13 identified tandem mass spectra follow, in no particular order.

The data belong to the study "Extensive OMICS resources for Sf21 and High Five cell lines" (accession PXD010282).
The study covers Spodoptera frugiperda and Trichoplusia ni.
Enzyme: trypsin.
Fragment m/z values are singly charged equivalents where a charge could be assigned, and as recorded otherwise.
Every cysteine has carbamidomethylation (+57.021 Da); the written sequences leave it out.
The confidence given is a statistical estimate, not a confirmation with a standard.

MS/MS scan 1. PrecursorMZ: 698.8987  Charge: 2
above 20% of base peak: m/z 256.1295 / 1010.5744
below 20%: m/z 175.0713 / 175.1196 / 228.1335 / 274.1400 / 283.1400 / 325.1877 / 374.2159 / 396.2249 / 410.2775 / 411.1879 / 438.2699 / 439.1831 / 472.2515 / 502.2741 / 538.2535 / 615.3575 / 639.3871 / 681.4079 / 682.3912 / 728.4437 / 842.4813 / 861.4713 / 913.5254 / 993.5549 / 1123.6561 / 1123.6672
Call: SSVLPANLLQAQR [very strong]
Protein match: phosphogluconate dehydrogenase (NADP(+)-dependent, decarboxylating) (L7QVN5)
Annotated peaks:
1010.5744  y9
256.1295  b3-H2O
274.1400  b3
842.4813  y7
1123.6561  y10
913.5254  y8
615.3575  y5
175.1196  y1
502.2741  y4
993.5549  y9-NH3
396.2249  internal-LPAN
728.4437  y6
283.1400  internal-PAN
374.2159  y3
228.1335  internal-NL
175.0713  b2

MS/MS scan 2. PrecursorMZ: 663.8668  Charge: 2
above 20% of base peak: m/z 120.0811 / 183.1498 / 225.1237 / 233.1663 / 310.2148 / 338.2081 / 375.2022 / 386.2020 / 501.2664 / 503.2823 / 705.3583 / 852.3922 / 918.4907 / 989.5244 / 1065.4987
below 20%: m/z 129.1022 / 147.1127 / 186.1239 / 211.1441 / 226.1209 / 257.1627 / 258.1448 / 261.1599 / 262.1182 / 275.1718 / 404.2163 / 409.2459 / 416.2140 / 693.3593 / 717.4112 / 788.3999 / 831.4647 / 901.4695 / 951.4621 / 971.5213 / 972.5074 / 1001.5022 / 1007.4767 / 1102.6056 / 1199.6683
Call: [Gln->pyro-Glu]-QLLQKLTEENK [strong]
Protein match: Protein-lysine N-methyltransferase SMYD4 (LOC113491641, A0A7E5V8A6)
Annotated peaks:
989.5244  y8
225.1237  b2
338.2081  b3
310.2148  a3
1102.6056  y9
147.1127  y1
261.1599  y2
129.1022  y1-H2O
972.5074  y8-NH3
971.5213  y8-H2O

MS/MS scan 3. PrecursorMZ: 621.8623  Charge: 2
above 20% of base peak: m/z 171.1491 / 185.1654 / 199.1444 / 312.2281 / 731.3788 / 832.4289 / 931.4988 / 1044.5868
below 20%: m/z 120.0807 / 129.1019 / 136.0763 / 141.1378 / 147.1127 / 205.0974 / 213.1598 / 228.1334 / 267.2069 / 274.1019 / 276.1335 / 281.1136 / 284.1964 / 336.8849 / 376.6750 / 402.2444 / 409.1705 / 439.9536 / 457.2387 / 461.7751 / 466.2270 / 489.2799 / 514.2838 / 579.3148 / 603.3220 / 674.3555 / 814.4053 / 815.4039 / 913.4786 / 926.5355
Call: VVIVTGANSGIGR [very strong]
Annotated peaks:
832.4289  y9
931.4988  y10
731.3788  y8
199.1444  b2
1044.5868  y11
312.2281  b3
171.1491  a2
185.1654  internal-VI-CO
213.1598  internal-VI
603.3220  y6
674.3555  y7
489.2799  y5
815.4039  y9-NH3
402.2444  y4
913.4786  y10-H2O
514.2838  y11-NH3 2+
228.1334  internal-GIG

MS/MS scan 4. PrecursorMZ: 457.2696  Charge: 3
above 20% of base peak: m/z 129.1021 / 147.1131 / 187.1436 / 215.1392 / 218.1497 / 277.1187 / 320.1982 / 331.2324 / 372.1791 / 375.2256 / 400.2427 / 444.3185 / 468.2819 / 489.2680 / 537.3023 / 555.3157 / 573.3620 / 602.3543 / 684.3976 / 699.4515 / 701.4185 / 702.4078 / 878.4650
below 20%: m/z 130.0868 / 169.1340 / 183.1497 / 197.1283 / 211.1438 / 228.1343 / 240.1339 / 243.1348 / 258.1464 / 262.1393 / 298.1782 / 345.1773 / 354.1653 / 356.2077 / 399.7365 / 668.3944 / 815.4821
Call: KEPLSLEELLAK [very strong]
Annotated peaks:
702.4078  y6
555.3157  b5
147.1131  y1
218.1497  y2
573.3620  y5
468.2819  b4
331.2324  y3
537.3023  b5-H2O
129.1021  y1-H2O
444.3185  y4
215.1392  internal-LE-CO
684.3976  y6-H2O
372.1791  internal-LEE
243.1348  internal-LE
298.1782  internal-PLS
399.7365  y7-NH3 2+
258.1464  b2
354.1653  internal-LEE-H2O
240.1339  b2-H2O
211.1438  internal-PL
130.0868  y1-NH3
668.3944  b6
183.1497  internal-PL-CO
815.4821  y7

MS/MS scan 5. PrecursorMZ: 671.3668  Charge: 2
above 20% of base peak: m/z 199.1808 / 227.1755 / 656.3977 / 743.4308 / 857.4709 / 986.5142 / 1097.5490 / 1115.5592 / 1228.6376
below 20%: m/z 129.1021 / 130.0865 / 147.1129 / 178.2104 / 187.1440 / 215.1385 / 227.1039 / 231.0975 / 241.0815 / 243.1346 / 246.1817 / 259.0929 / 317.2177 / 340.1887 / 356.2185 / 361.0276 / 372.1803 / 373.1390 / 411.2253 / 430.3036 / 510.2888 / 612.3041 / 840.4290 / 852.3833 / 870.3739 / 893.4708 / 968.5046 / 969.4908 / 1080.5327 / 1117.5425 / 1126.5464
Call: ILEENSPELAVK [very strong]
Protein match: Gamma-soluble NSF attachment protein (LOC113506608, A0A7E5WWM3)
Annotated peaks:
1115.5592  y10
199.1808  a2
986.5142  y9
656.3977  y6
857.4709  y8
227.1755  b2
743.4308  y7
1097.5490  y10-H2O
1228.6376  y11
243.1346  internal-LE
215.1385  internal-LE-CO
147.1129  y1
430.3036  y4
317.2177  y3
969.4908  y9-NH3
968.5046  y9-H2O
246.1817  y2
356.2185  b3
411.2253  internal-PELA
340.1887  internal-PEL
259.0929  internal-EE
227.1039  internal-PE
130.0865  y1-NH3
231.0975  internal-EE-CO
129.1021  y1-H2O
241.0815  internal-EE-H2O
510.2888  internal-PELAV

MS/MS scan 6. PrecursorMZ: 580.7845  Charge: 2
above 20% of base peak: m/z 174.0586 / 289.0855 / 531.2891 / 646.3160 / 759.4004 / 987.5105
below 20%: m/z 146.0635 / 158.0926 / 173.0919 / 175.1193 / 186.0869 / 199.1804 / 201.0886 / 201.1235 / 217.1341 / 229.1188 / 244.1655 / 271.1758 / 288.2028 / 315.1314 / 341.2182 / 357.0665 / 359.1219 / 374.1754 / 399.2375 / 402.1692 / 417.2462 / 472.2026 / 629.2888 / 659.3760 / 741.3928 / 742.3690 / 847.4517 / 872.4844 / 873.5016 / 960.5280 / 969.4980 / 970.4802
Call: [Acetyl]-MDLLDNEIR [very strong]
Protein match: Uracil phosphoribosyltransferase homolog (LOC113502388, A0A7E5WH92)
Annotated peaks:
759.4004  y6
646.3160  y5
987.5105  y8
289.0855  b2
531.2891  y4
174.0586  b1
201.1235  internal-DL-CO
402.1692  b3
872.4844  y7
146.0635  a1
288.2028  y2
175.1193  y1
374.1754  a3
229.1188  internal-DL
629.2888  y5-NH3
742.3690  y6-NH3
359.1219  internal-DNE
970.4802  y8-NH3
417.2462  y3
969.4980  y8-H2O
472.2026  internal-LDNE
741.3928  y6-H2O
271.1758  y2-NH3
399.2375  y3-H2O
158.0926  y1-NH3

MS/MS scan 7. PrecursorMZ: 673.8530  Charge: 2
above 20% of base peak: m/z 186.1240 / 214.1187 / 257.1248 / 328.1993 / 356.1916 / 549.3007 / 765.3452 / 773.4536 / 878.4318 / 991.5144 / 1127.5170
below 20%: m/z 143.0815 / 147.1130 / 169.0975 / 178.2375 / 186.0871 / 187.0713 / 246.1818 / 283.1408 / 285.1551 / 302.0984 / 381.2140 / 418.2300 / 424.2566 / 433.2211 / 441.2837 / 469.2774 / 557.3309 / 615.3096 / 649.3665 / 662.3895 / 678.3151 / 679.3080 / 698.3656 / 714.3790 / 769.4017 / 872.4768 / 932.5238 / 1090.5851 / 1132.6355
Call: AANVLLSEMGDVK [very strong]
Annotated peaks:
991.5144  y9
878.4318  y8
765.3452  y7
257.1248  b3
186.1240  internal-NV-CO
214.1187  internal-NV
328.1993  a4
356.1916  b4
143.0815  b2
1090.5851  y10
246.1818  y2
186.0871  internal-AN
418.2300  y4
147.1130  y1
285.1551  internal-ANV
469.2774  b5
678.3151  y6
441.2837  a5

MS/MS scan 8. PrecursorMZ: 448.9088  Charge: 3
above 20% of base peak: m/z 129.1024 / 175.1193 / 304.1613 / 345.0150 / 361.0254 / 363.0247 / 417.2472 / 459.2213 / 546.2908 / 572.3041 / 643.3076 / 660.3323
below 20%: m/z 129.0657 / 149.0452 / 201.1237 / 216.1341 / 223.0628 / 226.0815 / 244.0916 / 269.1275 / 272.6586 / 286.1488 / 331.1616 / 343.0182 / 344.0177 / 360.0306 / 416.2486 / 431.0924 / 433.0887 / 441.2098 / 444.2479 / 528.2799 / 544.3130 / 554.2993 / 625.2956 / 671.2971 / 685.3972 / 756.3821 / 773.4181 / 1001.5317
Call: GASKDILNEIER [very strong]
Protein match: T-complex protein 1 subunit gamma (LOC113503333, A0A7E5WJN2)
Annotated peaks:
660.3323  y5
572.3041  b6
304.1613  y2
417.2472  y3
643.3076  y5-NH3
546.2908  y4
175.1193  y1
459.2213  b5
216.1341  internal-SK
129.0657  b2
441.2098  b5-H2O
554.2993  b6-H2O
1001.5317  y8
544.3130  a6
685.3972  b7
528.2799  y4-H2O
773.4181  y6
444.2479  internal-SKDI
331.1616  internal-SKD
244.0916  internal-NE
226.0815  internal-NE-H2O
286.1488  y2-H2O

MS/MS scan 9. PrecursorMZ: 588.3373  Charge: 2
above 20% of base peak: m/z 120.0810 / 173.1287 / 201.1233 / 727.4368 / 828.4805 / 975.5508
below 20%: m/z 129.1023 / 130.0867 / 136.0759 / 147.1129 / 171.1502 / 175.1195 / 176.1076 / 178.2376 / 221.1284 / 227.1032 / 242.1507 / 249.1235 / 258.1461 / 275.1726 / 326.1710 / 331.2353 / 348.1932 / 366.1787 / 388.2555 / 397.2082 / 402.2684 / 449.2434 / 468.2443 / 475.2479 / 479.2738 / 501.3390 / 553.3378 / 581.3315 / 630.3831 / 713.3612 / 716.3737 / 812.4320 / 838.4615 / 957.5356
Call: SIFTPEVAALK [very strong]
Annotated peaks:
727.4368  y7
173.1287  a2
975.5508  y9
201.1233  b2
828.4805  y8
120.0810  imm F
326.1710  internal-PEV
221.1284  internal-FT-CO
249.1235  internal-FT
468.2443  internal-PEVAA
402.2684  y4
501.3390  y5
957.5356  y9-H2O
581.3315  internal-PEVAAL
348.1932  b3
331.2353  y3
242.1507  internal-VAA
147.1129  y1
397.2082  internal-PEVA
227.1032  internal-PE
129.1023  y1-H2O
479.2738  y9-H2O 2+
630.3831  y6
449.2434  b4
130.0867  y1-NH3

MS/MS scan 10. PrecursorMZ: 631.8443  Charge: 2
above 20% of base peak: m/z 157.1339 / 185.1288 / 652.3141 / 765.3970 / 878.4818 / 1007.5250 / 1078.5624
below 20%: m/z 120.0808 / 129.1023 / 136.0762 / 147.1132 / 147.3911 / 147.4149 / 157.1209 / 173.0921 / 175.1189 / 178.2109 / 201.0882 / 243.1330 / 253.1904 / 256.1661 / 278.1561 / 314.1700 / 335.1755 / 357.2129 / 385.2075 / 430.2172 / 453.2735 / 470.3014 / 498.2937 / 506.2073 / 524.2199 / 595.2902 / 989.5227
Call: ALAELIGPYGMK [very strong]
Annotated peaks:
652.3141  y6
765.3970  y7
1078.5624  y10
185.1288  b2
157.1339  a2
878.4818  y8
1007.5250  y9
385.2075  b4
256.1661  b3
201.0882  internal-AE
595.2902  y5
314.1700  internal-LAE
335.1755  y3
357.2129  a4
498.2937  b5
147.1132  y1
173.0921  internal-AE-CO
470.3014  a5
129.1023  y1-H2O
243.1330  internal-EL
989.5227  y9-H2O
278.1561  y2
136.0762  imm Y

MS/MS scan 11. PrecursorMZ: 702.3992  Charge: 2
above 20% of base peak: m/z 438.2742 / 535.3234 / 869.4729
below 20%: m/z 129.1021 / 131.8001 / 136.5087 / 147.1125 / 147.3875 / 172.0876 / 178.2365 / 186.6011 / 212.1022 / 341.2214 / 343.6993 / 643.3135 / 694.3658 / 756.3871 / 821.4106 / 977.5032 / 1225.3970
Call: ERDLEILPPPPK [very strong]
Annotated peaks:
869.4729  b7
438.2742  y4
535.3234  y5
756.3871  b6
341.2214  y3
129.1021  y1-H2O
643.3135  b5
147.1125  y1

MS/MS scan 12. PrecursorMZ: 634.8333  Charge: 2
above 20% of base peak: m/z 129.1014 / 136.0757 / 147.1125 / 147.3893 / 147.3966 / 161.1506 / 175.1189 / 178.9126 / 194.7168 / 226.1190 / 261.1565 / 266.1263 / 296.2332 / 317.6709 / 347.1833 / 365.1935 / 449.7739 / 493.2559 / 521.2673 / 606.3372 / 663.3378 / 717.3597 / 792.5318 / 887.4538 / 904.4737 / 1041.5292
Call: NLHQLSISDNK [very strong]
Annotated peaks:
521.2673  y9 2+
261.1565  y2
663.3378  y6
904.4737  y8
1041.5292  y9
493.2559  b4
887.4538  y8-NH3
365.1935  b3
147.1125  y1
129.1014  y1-H2O
266.1263  internal-HQ
347.1833  b6 2+
606.3372  b5

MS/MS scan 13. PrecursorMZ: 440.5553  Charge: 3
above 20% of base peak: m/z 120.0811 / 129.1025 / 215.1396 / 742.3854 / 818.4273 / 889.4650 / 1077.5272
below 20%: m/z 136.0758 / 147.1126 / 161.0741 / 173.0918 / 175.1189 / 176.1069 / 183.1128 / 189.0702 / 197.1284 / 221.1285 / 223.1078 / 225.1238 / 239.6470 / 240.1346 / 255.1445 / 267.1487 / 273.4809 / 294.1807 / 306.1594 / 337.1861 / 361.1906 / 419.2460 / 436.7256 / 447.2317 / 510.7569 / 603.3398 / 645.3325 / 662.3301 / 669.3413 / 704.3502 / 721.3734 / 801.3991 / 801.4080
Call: ELGMAPGGEFRR [very strong]
Annotated peaks:
818.4273  y7
1077.5272  y10
889.4650  y8
120.0811  imm F
215.1396  a2
801.3991  y7-NH3
175.1189  y1
189.0702  internal-GM
704.3502  y6-NH3
161.0741  internal-GM-CO
225.1238  b2-H2O
721.3734  y6
510.7569  y9 2+
361.1906  y6 2+
436.7256  y8-NH3 2+
239.6470  y3 2+